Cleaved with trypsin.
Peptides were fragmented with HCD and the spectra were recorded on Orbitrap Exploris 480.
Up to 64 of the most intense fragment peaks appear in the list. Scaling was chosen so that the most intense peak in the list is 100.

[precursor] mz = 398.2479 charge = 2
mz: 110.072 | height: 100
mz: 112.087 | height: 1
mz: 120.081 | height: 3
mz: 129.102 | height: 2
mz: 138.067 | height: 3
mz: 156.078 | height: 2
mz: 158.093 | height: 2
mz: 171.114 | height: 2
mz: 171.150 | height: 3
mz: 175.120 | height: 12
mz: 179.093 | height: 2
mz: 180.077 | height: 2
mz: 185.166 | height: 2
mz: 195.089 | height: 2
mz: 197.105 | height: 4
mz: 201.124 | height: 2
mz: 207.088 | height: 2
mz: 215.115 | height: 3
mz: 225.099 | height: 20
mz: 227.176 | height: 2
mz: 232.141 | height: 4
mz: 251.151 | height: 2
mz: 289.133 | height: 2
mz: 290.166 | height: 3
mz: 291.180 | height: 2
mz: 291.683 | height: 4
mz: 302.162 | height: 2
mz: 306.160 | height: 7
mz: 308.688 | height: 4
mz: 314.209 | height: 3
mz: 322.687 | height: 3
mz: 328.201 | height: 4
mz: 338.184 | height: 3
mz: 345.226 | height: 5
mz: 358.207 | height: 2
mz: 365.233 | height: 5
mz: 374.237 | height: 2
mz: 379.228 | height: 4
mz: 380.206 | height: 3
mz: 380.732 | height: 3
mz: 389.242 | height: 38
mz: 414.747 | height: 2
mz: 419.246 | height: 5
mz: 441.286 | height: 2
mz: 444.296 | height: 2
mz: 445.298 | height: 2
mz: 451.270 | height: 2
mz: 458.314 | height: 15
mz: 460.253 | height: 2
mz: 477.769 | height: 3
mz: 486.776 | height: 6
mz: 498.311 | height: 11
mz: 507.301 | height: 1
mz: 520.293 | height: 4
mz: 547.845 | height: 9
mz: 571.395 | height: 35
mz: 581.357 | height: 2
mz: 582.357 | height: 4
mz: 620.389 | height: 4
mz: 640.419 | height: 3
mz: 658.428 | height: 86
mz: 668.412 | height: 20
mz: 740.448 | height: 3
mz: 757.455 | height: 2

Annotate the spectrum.
110.072  imm(H)
112.087  imm(R-NH3)
158.093  y1-NH3
175.120  y1
197.105  a2
201.124  int. SI
207.088  b2-H2O
215.115  y2-NH3
225.099  b2
227.176  int. IL
232.141  y2
314.209  int. SIL
328.201  y3-NH3
338.184  b3
345.226  y3
389.242  p-H2O^2+
441.286  y4-NH3
451.270  b4
458.314  y4
571.395  y5
640.419  y6-H2O
658.428  y6

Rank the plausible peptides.
HSILLGR - very strong, 99%
Looks chimeric with: IGPRPVHASGPTLMR, 4+, precursor 397.98. Ions: b2 171.114, y2 306.160, y3 419.246, y4 520.293, b6 620.389, b7 757.455